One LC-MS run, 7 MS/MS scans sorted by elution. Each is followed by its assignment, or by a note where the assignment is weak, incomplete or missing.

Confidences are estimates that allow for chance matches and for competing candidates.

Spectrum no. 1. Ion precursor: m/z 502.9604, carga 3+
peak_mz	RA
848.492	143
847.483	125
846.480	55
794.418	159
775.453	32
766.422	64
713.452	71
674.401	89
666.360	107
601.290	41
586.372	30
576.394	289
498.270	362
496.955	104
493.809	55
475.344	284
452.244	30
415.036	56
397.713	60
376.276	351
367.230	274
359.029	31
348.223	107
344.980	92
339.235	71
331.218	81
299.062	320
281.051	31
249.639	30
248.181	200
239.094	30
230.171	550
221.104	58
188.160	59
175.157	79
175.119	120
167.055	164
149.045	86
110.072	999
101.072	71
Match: [TMT6plex]-HMPAQHTVK[TMT6plex] (0.99)
Formula: C61[13C]8H113N17[15N]2O16S
Backbone bonds with an ion: 7 of 8
Specificity: one end was not made by the enzyme
Order not fixed by the main ion series: P3-A4
Peak annotations:
- imm. Q, 101.072
- imm. H, 110.072
- whole tag, 230.171
- b2^2, 249.639
- a1, 339.235
- y4-H2O^2, 348.223
- b1, 367.230
- y1, 376.276
- b5^2, 397.713
- y2, 475.344
- prec-H2O^3, 496.955
- b2, 498.270
- y3, 576.394
- b4, 666.360
- y4, 713.452
- a5, 766.422
- b5, 794.418

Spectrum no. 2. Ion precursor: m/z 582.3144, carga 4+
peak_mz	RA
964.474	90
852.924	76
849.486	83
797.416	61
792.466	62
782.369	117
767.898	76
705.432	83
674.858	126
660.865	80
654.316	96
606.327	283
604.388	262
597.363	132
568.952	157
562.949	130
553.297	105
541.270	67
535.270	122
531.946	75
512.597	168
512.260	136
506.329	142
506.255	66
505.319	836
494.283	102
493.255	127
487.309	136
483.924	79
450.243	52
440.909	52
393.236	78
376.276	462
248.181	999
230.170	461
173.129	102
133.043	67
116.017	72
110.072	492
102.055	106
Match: [TMT6plex]-SRFTC[Carbamidomethyl]QVTHEGSTVEK[TMT6plex] selected as M+2 (0.90)
Formula: C93[13C]8H164N26[15N]2O32S
Backbone bonds with an ion: 8 of 15
Order not fixed by the main ion series: S1-F3, C5-E10
Peak annotations:
- imm. E, 102.055
- imm. H, 110.072
- imm. C(cam), 133.043
- whole tag, 230.170
- y1, 376.276
- y2-H2O, 487.309
- y2, 505.319
- y12^3, 535.270
- y13^3, 568.952
- y3, 604.388
- y4, 705.432
- y5, 792.466
- y6, 849.486
- y13^2, 852.924

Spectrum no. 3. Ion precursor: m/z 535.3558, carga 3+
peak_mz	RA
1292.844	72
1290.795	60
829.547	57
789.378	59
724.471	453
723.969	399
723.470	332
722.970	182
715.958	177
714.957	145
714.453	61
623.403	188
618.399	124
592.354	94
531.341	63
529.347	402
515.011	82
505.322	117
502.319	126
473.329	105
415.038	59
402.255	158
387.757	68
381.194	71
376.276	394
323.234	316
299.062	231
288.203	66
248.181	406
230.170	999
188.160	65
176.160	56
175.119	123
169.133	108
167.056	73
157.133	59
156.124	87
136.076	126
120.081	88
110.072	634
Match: [TMT6plex]-LK[TMT6plex]EEIRK[TMT6plex] selected as M+1 (0.30)
Peak annotations:
- whole tag, 230.170
- y3^2, 323.234
- y1, 376.276
- y4^2, 387.757
- prec-NH3^3, 529.347
- b3, 829.547

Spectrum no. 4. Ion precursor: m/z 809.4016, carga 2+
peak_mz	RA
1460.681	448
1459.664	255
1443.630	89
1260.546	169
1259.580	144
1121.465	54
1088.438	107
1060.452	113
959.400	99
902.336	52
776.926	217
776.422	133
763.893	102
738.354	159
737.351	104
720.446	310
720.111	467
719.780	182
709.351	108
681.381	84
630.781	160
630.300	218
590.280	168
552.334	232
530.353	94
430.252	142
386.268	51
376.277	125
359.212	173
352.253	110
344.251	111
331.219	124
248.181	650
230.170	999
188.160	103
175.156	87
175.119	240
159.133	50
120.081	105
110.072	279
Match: [TMT6plex]-EAC[Carbamidomethyl]FAEEGPK[TMT6plex], carrying a sodium ion in place of a proton (+21.982 Da) at an undetermined site (0.90)
Peak annotations:
- imm. F, 120.081
- whole tag, 230.170
- a1, 331.219
- b1, 359.212
- y1, 376.277
- b2, 430.252
- y3, 530.353
- b3, 590.280
- y9^2, 630.300
- y4, 681.381
- a4, 709.351
- b4, 737.351
- b7, 1088.438
- y9, 1259.580

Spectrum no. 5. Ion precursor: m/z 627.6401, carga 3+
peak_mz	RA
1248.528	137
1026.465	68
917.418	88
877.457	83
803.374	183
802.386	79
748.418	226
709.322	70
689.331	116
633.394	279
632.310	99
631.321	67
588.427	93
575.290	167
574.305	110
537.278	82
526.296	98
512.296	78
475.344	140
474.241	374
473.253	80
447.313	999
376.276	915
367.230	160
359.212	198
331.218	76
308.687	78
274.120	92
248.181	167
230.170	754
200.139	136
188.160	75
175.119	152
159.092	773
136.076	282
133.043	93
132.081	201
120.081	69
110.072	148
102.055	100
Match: [TMT6plex]-EN[Deamidated]TGGNNSEDWAK[TMT6plex] (0.98)
Formula: C73[13C]8H123N19[15N]2O30
Backbone bonds with an ion: 12 of 12
Order not fixed by the main ion series: none
Peak annotations:
- imm. E, 102.055
- imm. W, 159.092
- whole tag, 230.170
- y3-NH3^2, 308.687
- a1, 331.218
- b1, 359.212
- y1, 376.276
- y2, 447.313
- b2, 474.241
- b3, 575.290
- b4, 632.310
- y3, 633.394
- b5, 689.331
- y4, 748.418
- b6, 803.374
- y5, 877.457
- b7, 917.418
- b10, 1248.528

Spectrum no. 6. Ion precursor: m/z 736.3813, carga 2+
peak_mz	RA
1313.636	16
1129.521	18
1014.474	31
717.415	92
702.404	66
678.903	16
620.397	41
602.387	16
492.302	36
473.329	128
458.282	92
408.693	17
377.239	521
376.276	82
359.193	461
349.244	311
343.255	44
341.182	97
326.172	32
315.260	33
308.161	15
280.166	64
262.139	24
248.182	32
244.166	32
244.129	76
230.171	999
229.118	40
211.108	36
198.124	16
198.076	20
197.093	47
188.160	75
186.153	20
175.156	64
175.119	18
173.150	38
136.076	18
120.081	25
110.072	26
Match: [TMT6plex]-IN[Deamidated]SC[Carbamidomethyl]EFDK[TMT6plex] (0.30)
Peak annotations:
- imm. F, 120.081
- whole tag, 230.171
- a1, 315.260
- b1, 343.255
- y1, 376.276
- b2, 458.282
- y6, 1014.474

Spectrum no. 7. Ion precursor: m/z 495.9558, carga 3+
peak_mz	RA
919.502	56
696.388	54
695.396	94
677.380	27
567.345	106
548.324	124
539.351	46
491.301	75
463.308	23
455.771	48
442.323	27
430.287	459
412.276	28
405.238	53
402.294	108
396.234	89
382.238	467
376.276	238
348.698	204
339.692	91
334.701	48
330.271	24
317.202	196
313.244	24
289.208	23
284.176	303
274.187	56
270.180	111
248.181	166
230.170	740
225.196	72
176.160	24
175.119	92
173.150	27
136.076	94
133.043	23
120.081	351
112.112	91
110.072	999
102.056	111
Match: unknown

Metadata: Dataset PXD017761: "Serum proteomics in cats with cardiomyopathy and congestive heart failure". Biological source: Felis catus. Sample conditions: material: serum. The proteins underwent trypsin digestion. Instrument used: Q Exactive.